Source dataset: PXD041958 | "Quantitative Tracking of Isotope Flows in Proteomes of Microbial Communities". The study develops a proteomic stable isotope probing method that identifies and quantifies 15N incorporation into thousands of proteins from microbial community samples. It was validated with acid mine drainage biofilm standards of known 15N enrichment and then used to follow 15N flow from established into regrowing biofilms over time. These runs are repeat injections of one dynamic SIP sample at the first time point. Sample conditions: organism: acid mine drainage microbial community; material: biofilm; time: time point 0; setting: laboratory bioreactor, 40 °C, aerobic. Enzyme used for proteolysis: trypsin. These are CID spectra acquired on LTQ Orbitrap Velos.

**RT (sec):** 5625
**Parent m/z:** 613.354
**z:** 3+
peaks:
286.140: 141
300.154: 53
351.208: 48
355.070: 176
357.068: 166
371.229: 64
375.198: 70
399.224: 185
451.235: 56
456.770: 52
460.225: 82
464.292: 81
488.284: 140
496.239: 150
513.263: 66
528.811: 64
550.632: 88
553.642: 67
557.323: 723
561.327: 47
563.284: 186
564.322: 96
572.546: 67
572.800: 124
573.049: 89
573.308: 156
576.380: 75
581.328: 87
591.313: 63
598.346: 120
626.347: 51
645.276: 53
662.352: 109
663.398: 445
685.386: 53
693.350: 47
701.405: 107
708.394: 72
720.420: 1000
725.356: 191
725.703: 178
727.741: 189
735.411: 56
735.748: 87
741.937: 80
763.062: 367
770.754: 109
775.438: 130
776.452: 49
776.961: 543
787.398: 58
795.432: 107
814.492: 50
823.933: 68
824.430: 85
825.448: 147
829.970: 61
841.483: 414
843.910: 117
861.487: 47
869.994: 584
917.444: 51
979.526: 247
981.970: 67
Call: VGELNLVGEIIKLNGNR, probability 0.99
Formula: C80H140N24O25 | Explained intensity: 55% | Bonds covered: 13 of 16 | Residues the ladder does not order: N14-R17
Fragment matches: {"b3": 286.140, "internal GEL": 300.154, "y6++": 351.208, "a4": 371.229, "b4": 399.224, "y4": 460.225, "y8++": 464.292, "b5-NH3": 496.239, "b5": 513.263, "y9++": 528.811, "y10++": 557.323, "y15+++": 561.327, "y5": 573.308, "y11-NH3++": 598.346, "b6": 626.347, "y12++": 663.398, "y6": 701.405, "b7-NH3": 708.394, "y13++": 720.420, "y14++": 776.961, "y7": 814.492, "y15++": 841.483, "y16-NH3++": 861.487, "y16++": 869.994}